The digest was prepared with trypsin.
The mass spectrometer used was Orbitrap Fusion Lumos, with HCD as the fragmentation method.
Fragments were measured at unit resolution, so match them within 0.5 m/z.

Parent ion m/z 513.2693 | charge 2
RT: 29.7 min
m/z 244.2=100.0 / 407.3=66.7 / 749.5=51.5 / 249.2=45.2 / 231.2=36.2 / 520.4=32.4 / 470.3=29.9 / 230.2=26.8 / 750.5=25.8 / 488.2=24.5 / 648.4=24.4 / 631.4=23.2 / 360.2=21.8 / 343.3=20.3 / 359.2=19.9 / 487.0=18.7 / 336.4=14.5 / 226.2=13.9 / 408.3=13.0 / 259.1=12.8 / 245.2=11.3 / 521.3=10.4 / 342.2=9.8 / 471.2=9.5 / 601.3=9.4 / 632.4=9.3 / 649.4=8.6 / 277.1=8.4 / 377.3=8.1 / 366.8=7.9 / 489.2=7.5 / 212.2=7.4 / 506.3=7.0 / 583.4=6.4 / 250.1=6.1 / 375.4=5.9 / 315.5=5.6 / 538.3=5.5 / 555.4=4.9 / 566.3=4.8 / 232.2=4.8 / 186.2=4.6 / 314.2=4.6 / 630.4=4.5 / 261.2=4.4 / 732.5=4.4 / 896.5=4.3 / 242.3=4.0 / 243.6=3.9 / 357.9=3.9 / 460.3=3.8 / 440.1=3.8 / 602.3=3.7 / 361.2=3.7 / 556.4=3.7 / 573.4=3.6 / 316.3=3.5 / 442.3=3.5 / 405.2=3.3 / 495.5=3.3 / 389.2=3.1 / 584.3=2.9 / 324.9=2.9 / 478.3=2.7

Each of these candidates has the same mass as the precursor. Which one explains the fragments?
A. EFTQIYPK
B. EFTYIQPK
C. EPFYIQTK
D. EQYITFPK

A
The number of matched b and y ions is 11 for A, 8 for B, 3 for C and 2 for D.

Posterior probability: 99%
Matched peaks: 244.2: y2 | 407.3: y3 | 749.5: y6 | 249.2: a2 | 520.4: y4 | 750.5: y6 iso1 | 488.2: b4-H2O | 648.4: y5 | 631.4: y5-NH3 | 360.2: b3-H2O | 226.2: y2-H2O | 408.3: y3 iso1 | 259.1: b2-H2O | 521.3: y4 iso1 | 601.3: b5-H2O | 632.4: y5-NH3 iso1 | 649.4: y5 iso1 | 277.1: b2 | 506.3: b4 | 375.4: y6++ | 630.4: y5-H2O | 732.5: y6-NH3 | 896.5: y7 | 389.2: y3-H2O | 324.9: y5++